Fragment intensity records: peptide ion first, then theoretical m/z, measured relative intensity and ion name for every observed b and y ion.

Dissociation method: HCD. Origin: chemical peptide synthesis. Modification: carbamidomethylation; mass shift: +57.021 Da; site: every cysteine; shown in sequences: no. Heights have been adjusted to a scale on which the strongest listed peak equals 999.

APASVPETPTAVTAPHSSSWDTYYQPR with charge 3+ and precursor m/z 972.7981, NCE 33
'169.10','999' [b2]; '175.12','120' [y1]; '240.13','666' [b3]; '272.17','346' [y2]; '327.17','719' [b4]; '400.23','120' [y3]; '426.23','266' [b5]; '523.29','146' [b6]; '563.29','160' [y4]; '726.36','186' [y5];
'753.38','53' [b8]; '763.84','53' [y12++]; '812.36','226' [y13++]; '827.40','786' [y6]; '850.43','133' [b9]; '942.43','200' [y7]; '1082.51','173' [y19++]; '1128.51','146' [y8]; '1133.03','53' [y20++]; '1215.54','200' [y9];
'1246.08','133' [y22++]; '1302.57','226' [y10]; '1389.61','400' [y11]; '1526.67','120' [y12]; '1623.72','959' [y13]; '1694.76','186' [y14]; '1795.80','253' [y15]; '1894.87','40' [y16]

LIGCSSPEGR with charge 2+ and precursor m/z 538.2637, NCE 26
'227.18','230' [b2]; '232.14','30' [y2]; '284.20','40' [b3]; '396.67','30' [y7++]; '425.18','40' [y8++]; '444.23','20' [b4]; '458.24','80' [y4]; '481.72','80' [y9++]; '545.27','70' [y5]; '632.30','180' [y6];
'792.33','80' [y7]; '849.35','999' [y8]; '962.44','40' [y9]

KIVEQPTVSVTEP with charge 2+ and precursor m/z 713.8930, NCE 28
'116.07','999' [y1]; '242.19','40' [b2]; '245.11','70' [y2]; '341.25','60' [b3]; '346.16','70' [y3]; '398.73','60' [b7++]; '448.27','40' [b8++]; '470.30','80' [b4]; '491.78','170' [b9++]; '541.32','30' [b10++];
'591.84','210' [b11++]; '598.36','310' [b5]; '656.36','80' [b12++]; '796.46','110' [b7]; '829.43','30' [y8]; '895.52','500' [b8]; '982.56','290' [b9]; '1081.63','230' [b10]; '1182.67','180' [b11]; '1311.72','290' [b12]

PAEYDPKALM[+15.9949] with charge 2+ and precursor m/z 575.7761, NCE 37
'166.05','569' [y1]; '169.10','579' [b2]; '279.14','140' [y2]; '298.14','330' [b3]; '350.17','80' [y3]; '436.71','30' [b8++]; '461.20','40' [b4]; '478.27','80' [y4]; '575.32','999' [y5]; '576.23','260' [b5];
'690.35','70' [y6]; '801.38','20' [b7]; '853.41','50' [y7]; '872.41','30' [b8]; '982.46','40' [y8]; '1053.49','80' [y9]

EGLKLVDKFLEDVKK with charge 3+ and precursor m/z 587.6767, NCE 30
'147.11','759' [y1]; '187.07','170' [b2]; '275.21','310' [y2]; '300.16','60' [b3]; '366.22','100' [y6++]; '374.28','539' [y3]; '428.25','70' [b4]; '439.75','390' [y7++]; '442.27','50' [b8++]; '489.30','240' [y4];
'503.80','280' [y8++]; '515.80','240' [b9++]; '541.33','170' [b5]; '561.31','120' [y9++]; '572.34','110' [b10++]; '610.85','180' [y10++]; '618.35','679' [y5]; '636.86','50' [b11++]; '640.40','170' [b6]; '667.39','330' [y11++];
'694.38','300' [b12++]; '731.43','999' [y6]; '743.91','110' [b13++]; '755.43','190' [b7]; '787.98','40' [y13++]; '807.96','200' [b14++]; '816.49','50' [y14++]; '878.50','410' [y7]; '883.52','110' [b8]; '1006.59','20' [y8];
'1030.59','30' [b9]; '1121.62','20' [y9]; '1387.75','10' [b12]; '1486.82','20' [b13]

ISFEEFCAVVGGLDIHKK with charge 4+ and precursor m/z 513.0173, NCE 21
'147.11','20' [y1]; '201.12','60' [b2]; '263.18','10' [y4++]; '275.21','10' [y2]; '322.86','80' [y9+++]; '355.89','50' [y10+++]; '379.56','20' [y11+++]; '405.75','50' [y7++]; '412.27','20' [y3]; '432.91','140' [y12+++];
'434.26','569' [y8++]; '477.23','40' [b4]; '481.93','120' [y13+++]; '483.79','999' [y9++]; '525.35','20' [y4]; '533.32','509' [y10++]; '568.84','859' [y11++]; '606.28','210' [b5]; '616.98','90' [y16+++]; '645.99','20' [y17+++];
'648.86','430' [y12++]; '722.39','50' [y13++]; '753.35','110' [b6]; '786.91','50' [y14++]; '851.44','40' [y15++]; '867.50','70' [y8]; '913.38','50' [b7]; '966.57','20' [y9]; '984.41','140' [b8]; '1083.48','50' [b9]

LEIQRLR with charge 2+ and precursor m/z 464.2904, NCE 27
'175.12','380' [y1]; '243.13','430' [b2]; '286.68','30' [y4++]; '288.20','70' [y2]; '343.23','999' [y5++]; '356.22','40' [b3]; '407.75','120' [y6++]; '444.30','30' [y3]; '572.36','80' [y4]; '640.38','220' [b5];
'685.45','90' [y5]; '753.46','270' [b6]

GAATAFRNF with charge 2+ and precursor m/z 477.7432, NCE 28
'129.07','430' [b2]; '166.09','70' [y1]; '200.10','410' [b3]; '280.13','50' [y2]; '301.15','240' [b4]; '327.67','60' [y5++]; '372.19','90' [b5]; '378.20','90' [y6++]; '413.71','90' [y7++]; '436.23','200' [y3];
'583.30','879' [y4]; '654.34','999' [y5]; '675.36','50' [b7]; '755.38','799' [y6]; '789.40','50' [b8]; '826.42','350' [y7]

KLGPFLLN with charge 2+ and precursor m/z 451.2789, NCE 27
'133.06','999' [y1]; '242.19','40' [b2]; '246.14','240' [y2]; '299.21','20' [b3]; '359.23','30' [y3]; '543.33','250' [b5]; '603.35','20' [y5]; '656.41','869' [b6]; '660.37','40' [y6]; '769.50','719' [b7]

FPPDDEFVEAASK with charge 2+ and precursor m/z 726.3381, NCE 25
'147.11','20' [y1]; '234.14','20' [y2]; '245.13','330' [b2]; '376.22','20' [y4]; '604.28','230' [y11++]; '652.80','999' [y12++]; '751.40','20' [y7]; '880.44','30' [y8]; '995.47','40' [y9]; '1110.49','30' [y10];
'1207.55','869' [y11]

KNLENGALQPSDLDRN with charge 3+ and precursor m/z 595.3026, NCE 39
'133.06','420' [y1]; '243.14','90' [b4++]; '289.16','250' [y2]; '300.16','50' [b5++]; '328.67','60' [b6++]; '356.23','60' [b3]; '404.19','80' [y3]; '408.70','200' [y7++]; '485.27','60' [b4]; '517.27','410' [y4];
'632.30','160' [y5]; '656.34','240' [b6]; '719.33','330' [y6]; '727.37','420' [b7]; '816.38','999' [y7]; '840.46','120' [b8]; '944.44','50' [y8]

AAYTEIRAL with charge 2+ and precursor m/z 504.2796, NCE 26
'132.10','20' [y1]; '143.08','230' [b2]; '203.14','40' [y2]; '306.14','140' [b3]; '351.71','40' [y6++]; '359.24','120' [y3]; '403.21','20' [b7++]; '407.19','80' [b4]; '433.24','480' [y7++]; '468.76','10' [y8++];
'472.32','380' [y4]; '536.24','30' [b5]; '601.37','619' [y5]; '702.41','999' [y6]; '805.42','40' [b7]; '865.48','500' [y7]; '876.46','30' [b8]; '936.51','50' [y8]

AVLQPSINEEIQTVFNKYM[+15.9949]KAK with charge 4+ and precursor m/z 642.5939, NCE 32
'147.11','162' [y1]; '171.11','999' [b2]; '218.15','175' [y2]; '247.14','13' [y4++]; '284.20','513' [b3]; '346.24','95' [y3]; '349.19','13' [y8+++]; '382.21','27' [y9+++]; '412.26','324' [b4]; '449.74','95' [y7++];
'493.28','67' [y4]; '496.27','27' [y12+++]; '509.31','27' [b5]; '523.28','419' [y8++]; '572.81','216' [y9++]; '596.34','149' [b6]; '620.32','13' [y15+++]; '623.34','770' [y10++]; '656.34','230' [y5]; '687.02','13' [y17+++];
'687.37','797' [y11++]; '709.42','122' [b7]; '719.37','729' [y18+++]; '743.91','661' [y12++]; '784.44','108' [y6]; '808.43','391' [y13++]; '823.47','81' [b8]; '872.95','270' [y14++]; '898.48','297' [y7]; '929.97','432' [y15++];
'952.51','122' [b9]; '986.51','149' [y16++]; '1030.03','175' [y17++]; '1038.04','54' [b18++]; '1045.55','324' [y8]; '1078.56','310' [y18++]; '1081.55','175' [b10]; '1111.56','13' [b19++]; '1144.62','122' [y9]; '1245.67','135' [y10];
'1373.72','54' [y11]; '1486.81','27' [y12]